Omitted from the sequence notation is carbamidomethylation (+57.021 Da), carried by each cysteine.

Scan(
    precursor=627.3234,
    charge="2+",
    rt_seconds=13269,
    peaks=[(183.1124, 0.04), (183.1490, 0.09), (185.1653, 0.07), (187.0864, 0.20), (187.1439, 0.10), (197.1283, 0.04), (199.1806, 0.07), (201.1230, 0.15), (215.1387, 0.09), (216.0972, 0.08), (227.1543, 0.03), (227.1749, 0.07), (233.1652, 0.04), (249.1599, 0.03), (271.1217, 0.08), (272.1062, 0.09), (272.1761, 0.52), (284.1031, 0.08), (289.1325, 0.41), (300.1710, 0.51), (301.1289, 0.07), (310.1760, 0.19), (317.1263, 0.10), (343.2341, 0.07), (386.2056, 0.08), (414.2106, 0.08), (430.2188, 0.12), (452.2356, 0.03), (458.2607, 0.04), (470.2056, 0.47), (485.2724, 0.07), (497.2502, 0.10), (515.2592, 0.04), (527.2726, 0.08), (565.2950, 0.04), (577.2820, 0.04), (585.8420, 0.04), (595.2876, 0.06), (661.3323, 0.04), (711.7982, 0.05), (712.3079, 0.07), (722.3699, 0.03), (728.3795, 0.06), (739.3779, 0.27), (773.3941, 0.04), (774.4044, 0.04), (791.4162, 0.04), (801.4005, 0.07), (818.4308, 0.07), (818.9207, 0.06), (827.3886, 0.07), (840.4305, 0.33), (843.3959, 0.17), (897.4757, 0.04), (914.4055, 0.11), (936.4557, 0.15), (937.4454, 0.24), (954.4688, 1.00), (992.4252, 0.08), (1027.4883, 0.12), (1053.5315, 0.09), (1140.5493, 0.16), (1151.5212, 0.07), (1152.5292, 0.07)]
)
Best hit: LWNTLGVCKY
Probability correct: 99%
Modified residues: only the fixed ones; Monoisotopic mass: 1252.6274 Da; Mass error: +3.8 ppm; Taxon: Homo sapiens; Measured neutral mass: 1252.632 Da; Order taken from the database: L5-V7, K9-Y10
Matched peaks: {"310.1760": "y(2)", "470.2056": "y(3)", "739.3779": "y(6)", "840.4305": "y(7)", "954.4688": "y(8)", "1140.5493": "y(9)", "300.1710": "b(2)", "414.2106": "b(3)", "515.2592": "b(4)", "936.4557": "y(8)-H2O", "937.4454": "y(8)-NH3", "497.2502": "b(4)-H2O", "272.1761": "a(2)", "187.1439": "int(TL-CO)", "197.1283": "int(TL-H2O)", "215.1387": "int(TL)", "216.0972": "int(NT)", "289.1325": "int(CK)", "301.1289": "int(WN)", "317.1263": "int(GVC)", "386.2056": "int(NTLG)"}

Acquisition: Sample organism: Homo sapiens. Sample conditions: material: cell lysate tryptic digest; method: 1D RP UHPLC-MS/MS, 600 min gradient. The data were collected using HCD fragmentation.